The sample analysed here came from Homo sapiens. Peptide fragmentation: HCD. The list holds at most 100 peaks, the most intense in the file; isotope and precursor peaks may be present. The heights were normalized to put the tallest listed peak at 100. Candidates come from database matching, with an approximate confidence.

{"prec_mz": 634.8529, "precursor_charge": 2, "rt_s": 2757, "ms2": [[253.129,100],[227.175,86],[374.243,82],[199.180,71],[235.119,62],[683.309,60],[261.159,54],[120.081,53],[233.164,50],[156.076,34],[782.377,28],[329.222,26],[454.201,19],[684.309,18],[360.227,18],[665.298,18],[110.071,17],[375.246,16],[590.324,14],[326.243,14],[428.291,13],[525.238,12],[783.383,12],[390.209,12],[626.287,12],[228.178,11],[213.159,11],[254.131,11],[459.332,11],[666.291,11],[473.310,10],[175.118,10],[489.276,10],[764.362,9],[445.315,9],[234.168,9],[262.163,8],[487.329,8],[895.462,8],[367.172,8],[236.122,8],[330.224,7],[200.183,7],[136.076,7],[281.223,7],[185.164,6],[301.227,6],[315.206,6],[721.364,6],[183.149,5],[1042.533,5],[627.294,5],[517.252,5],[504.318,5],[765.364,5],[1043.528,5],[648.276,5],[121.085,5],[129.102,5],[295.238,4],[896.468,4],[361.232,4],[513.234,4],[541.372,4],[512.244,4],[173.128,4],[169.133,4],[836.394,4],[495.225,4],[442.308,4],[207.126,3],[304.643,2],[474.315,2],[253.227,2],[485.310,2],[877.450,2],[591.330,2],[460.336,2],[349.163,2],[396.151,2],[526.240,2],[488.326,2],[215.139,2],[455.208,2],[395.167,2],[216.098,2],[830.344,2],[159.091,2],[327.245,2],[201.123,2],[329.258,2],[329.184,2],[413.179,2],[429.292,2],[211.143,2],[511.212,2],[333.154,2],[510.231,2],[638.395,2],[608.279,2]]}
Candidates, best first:
1. LLFLVGTASNPH 99%
Molecular formula: C59H93N15O16
Mass error: -1.0 ppm
Explained intensity: 79%
Organism: Homo sapiens
Annotation:
ion	m/z
y1 +H	156.076
y2 +P	253.129
y3 +N	367.172
y4 +S	454.201
y5 +A	525.238
y6 +T	626.287
y7 +G	683.309
y8 +V	782.377
y9 +L	895.462
y10 +F	1042.533
b2 +LL	227.175
b3 +F	374.243
b4 +L	487.329
y2-H2O	235.119
y3-H2O	349.163
y6-H2O	608.279
y6-H2O++	304.643
y7-H2O	665.298
y7-H2O++	333.154
y8-H2O	764.362
y9-H2O	877.450
a2	199.180
a4	459.332
LV-CO internal	185.164
LV internal	213.159
LF-CO internal	233.164
LF internal	261.159
FLV internal	360.227
LFLV internal	473.310
Imm-H	110.071
Imm-F	120.081
Imm-F M+1	121.085
a2 M+1	200.183
b2 M+1	228.178
LF-CO internal M+1	234.168
y2-H2O M+1	236.122
y2 M+1	254.131
LF internal M+1	262.163
FLV internal M+1	361.232
b3 M+1	375.246
y4 M+1	455.208
a4 M+1	460.336
LFLV internal M+1	474.315
y5 M+1	526.240
y6 M+1	627.294
y7 M+1	684.309
y8-H2O M+1	765.364
y8 M+1	783.383
y9 M+1	896.468
y10 M+1	1043.528